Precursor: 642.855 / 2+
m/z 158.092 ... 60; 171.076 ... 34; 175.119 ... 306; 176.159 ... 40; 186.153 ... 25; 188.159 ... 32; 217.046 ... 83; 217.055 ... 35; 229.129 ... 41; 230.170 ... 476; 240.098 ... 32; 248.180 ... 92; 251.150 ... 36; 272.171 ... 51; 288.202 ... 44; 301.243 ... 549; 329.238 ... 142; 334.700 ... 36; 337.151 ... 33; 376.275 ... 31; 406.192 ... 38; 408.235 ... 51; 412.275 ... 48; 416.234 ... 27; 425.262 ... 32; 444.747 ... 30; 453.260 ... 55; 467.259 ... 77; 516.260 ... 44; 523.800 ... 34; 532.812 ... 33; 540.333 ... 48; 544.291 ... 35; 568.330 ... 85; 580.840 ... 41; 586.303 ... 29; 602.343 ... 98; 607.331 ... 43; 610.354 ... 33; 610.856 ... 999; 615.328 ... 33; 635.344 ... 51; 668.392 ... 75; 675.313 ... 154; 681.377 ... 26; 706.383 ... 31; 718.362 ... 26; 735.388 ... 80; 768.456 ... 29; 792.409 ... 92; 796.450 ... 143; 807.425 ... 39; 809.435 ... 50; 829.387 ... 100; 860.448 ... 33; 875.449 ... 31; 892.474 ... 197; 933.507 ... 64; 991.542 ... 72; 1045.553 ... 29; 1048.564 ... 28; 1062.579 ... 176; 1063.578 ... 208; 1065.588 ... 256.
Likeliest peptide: (+229.16)-VM(+15.99)QQQHLR
Match probability: 99%
Other candidates: none found
Modified residues: a TMT 6/10/11-plex tag on the N-terminus and oxidation on M2; Calculated mass: 1283.6971 Da; Intensity explained: 56%; Cleavages seen: 6 of 7; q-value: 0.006; Precursor neutral mass: 1283.695 Da
Peak assignments:
y1-NH3	158.09
y1	175.12
cleaved tag	230.17
y2	288.20
a1	301.24
b1	329.24
y3-NH3	408.24
b2-CH4SO	412.28
y3	425.26
b3-CH4SO	540.33
precursor-CH4SO++	610.86
b4-CH4SO	668.39
y5	681.38
y6-NH3	792.41
b5-CH4SO	796.45
y6	809.44
b5	860.45
y7-CH4SO	892.47
b6-CH4SO	933.51

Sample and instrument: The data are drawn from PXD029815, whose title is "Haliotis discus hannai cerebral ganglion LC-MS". The sample analysed here came from Haliotis discus hannai. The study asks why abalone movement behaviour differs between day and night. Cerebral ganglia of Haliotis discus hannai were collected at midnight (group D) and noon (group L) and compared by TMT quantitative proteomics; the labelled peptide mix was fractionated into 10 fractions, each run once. For digestion, trypsin was used. The instrument was LTQ FT, and the fragmentation method was HCD.